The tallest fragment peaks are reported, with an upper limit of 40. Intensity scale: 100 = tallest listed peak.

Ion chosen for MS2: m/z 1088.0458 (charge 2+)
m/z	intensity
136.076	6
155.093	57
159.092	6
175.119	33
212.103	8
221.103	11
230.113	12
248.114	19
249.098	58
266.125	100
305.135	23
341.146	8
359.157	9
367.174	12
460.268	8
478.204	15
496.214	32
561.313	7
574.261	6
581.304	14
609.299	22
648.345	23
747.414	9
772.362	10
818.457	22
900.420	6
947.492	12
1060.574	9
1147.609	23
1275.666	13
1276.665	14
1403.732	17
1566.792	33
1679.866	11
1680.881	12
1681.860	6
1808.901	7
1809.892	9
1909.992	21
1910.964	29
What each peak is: 175.12 y1 +R; 460.27 y3 +WV; 561.31 y4 +T; 648.35 y5 +S; 747.41 y6 +V; 818.46 y7 +A; 947.49 y8 +E; 1060.57 y9 +L; 1147.61 y10 +S; 1275.67 y11 +Q; 1403.73 y12 +Q; 1566.79 y13 +Y; 1679.87 y14 +I; 1808.90 y15 +E; 266.13 b2 +HQ; 367.17 b3 +T; 496.21 b4 +E; 609.30 b5 +I; 772.36 b6 +Y; 900.42 b7 +Q; 248.11 b2-H2O; 249.10 b2-NH3; 478.20 b4-H2O; 581.30 a5; 212.10 int(QT-H2O); 230.11 int(QT); 341.15 int(QTE-H2O); 359.16 int(QTE); 136.08 immonium Y; 159.09 immonium W; 1276.67 y11 isotope; 1680.88 y14 isotope; 1809.89 y15 isotope
Proposed peptides:
* HQTEIYQQSLEAVSTWVR [99%]
Calculated monoisotopic mass: 2174.0756 Da
Precursor error: +0.7 ppm
Explained intensity: 80%
Source protein: Uroporphyrin-III C-methyltransferase (hemX, B4F1X1)
Protein positions: 301-318
Neutral mass: 2174.077 Da

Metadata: Species in the dataset: Candida albicans and Proteus mirabilis HI4320. Digestion of the proteins employed trypsin. The experiment used Q Exactive HF as its mass spectrometer.